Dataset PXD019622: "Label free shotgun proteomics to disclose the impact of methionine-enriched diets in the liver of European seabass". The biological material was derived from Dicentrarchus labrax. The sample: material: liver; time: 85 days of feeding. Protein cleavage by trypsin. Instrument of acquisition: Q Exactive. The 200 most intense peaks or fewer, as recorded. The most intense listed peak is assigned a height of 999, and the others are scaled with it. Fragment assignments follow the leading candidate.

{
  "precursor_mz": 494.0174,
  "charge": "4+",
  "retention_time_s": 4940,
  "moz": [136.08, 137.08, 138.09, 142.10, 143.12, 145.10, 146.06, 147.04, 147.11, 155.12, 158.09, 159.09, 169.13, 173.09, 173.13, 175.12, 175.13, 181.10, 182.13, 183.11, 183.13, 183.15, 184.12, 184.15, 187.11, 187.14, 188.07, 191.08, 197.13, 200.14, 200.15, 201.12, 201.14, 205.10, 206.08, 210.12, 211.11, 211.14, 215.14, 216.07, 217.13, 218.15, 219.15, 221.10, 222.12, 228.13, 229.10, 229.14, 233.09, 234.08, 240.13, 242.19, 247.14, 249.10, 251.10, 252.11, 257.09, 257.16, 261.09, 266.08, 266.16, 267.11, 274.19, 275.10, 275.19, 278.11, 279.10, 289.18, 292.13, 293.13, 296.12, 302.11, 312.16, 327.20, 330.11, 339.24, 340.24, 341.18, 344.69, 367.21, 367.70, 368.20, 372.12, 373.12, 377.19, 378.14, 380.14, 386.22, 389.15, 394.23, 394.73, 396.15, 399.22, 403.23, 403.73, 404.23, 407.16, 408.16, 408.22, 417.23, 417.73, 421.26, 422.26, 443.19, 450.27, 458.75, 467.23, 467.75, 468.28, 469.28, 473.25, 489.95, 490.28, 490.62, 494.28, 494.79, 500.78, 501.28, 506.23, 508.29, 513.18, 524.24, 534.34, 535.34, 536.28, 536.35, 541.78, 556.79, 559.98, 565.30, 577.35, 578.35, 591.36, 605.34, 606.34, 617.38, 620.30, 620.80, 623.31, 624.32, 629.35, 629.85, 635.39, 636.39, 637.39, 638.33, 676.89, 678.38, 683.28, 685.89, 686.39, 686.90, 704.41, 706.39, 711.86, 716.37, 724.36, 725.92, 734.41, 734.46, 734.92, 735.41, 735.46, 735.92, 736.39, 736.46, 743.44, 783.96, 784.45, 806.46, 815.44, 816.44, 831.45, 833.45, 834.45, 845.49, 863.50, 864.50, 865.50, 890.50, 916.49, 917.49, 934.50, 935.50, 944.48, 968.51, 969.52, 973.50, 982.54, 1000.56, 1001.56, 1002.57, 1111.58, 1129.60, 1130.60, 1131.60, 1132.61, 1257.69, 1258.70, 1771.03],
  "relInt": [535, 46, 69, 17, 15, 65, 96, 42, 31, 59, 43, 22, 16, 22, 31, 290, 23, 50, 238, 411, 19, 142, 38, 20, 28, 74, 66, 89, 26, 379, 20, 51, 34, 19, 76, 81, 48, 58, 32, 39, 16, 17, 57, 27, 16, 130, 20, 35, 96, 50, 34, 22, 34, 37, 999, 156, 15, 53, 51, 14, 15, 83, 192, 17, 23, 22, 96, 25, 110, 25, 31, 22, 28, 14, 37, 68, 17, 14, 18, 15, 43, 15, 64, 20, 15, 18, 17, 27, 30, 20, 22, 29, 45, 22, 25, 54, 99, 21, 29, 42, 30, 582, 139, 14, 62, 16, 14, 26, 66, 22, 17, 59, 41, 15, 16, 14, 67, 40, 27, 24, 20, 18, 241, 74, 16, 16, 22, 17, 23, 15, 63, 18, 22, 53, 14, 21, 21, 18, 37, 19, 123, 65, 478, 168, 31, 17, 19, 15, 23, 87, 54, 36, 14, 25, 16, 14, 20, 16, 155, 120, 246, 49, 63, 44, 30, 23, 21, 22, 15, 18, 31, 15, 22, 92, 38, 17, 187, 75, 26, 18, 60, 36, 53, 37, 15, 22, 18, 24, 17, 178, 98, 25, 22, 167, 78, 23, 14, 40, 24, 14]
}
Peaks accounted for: 251.10 a2+; 421.26 y3+; 136.08 immonium Y; 635.39 y5+; 183.11 int. VT-H2O; 200.14 int. QV-CO; 175.12 y1+; 534.34 y4+; 274.19 y2+; 863.50 y7+; 1000.56 y8+; 636.39 y5+ M+1; 1129.60 y9+; 252.11 a2+ M+1; 183.15 int. PL-CO; 422.26 y3+ M+1; 228.13 int. QV; 629.35 y10++; 734.46 y6+; 292.13 int. YQ; 407.16 b3+; 1001.56 y8+ M+1; 279.10 b2+; 685.89 y11++; 267.11 int. EH; 1130.60 y9+ M+1; 864.50 y7+ M+1; 187.14 int. TI-CO; 535.34 y4+ M+1; 339.24 int. PLK; 500.78 y8++; 468.28 int. PLKE; 629.85 y10++ M+1; 735.46 y6+ M+1; 489.95 y12+++; 211.14 int. PL; 219.15 int. FV-CO; 404.23 y3-NH3+; 686.39 y11++ M+1; 605.34 int. PLKEH; 257.16 y2-NH3+; 201.12 int. VT; 261.09 b2-H2O+; 137.08 immonium Y M+1; 158.09 y1-NH3+; 490.28 y12+++ M+1; 501.28 y8++ M+1; 1257.69 y10+; 184.12 int. VT-H2O M+1; 249.10 int. EH-H2O; 686.90 y11++ M+2; 229.14 int. QV M+1; 201.14 int. QV-CO M+1; 247.14 int. FV; 215.14 int. TI; 637.39 y5+ M+2; 173.13 int. VT-CO; 389.15 b3-H2O+; 396.15 int. EHE; 506.23 b4+; 865.50 y7+ M+2; 197.13 int. VP; 293.13 int. YQ M+1; 1002.57 y8+ M+2; 508.29 int. LKEH; 1258.70 y10+ M+1; 973.50 b8+; 736.46 y6+ M+2; 275.19 y2+ M+1; 1131.60 y9+ M+2; 783.96 y13++; 469.28 int. PLKE M+1; 1111.58 y9-H2O+; 242.19 int. LK; 617.38 y5-H2O+; 408.16 b3+ M+1; 620.30 b10++; 184.15 int. PL-CO M+1; 676.89 y11-H2O++; 620.80 b10++ M+1; 378.14 int. EHE-H2O; 524.24 int. KEHE; 556.79 y9-NH3++; 982.54 y8-H2O+; 340.24 int. PLK M+1; 845.49 y7-H2O+; 536.35 y4+ M+2; 169.13 int. VP-CO; 784.45 y13++ M+1; 565.30 y9++; 490.62 y12+++ M+2; 716.37 b6+; 606.34 int. PLKEH M+1; 467.23 int. HEVT; 1132.61 y9+ M+3
Rank 1: DYQVPLKEHEVTIFVR
Est. probability: 0.99
Theoretical neutral mass: 1972.0418 Da
Precursor error: -0.7 ppm
Intensity explained: 69%
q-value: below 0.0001
Neutral mass: 1972.040 Da
Residues the ladder does not order: D1-Y2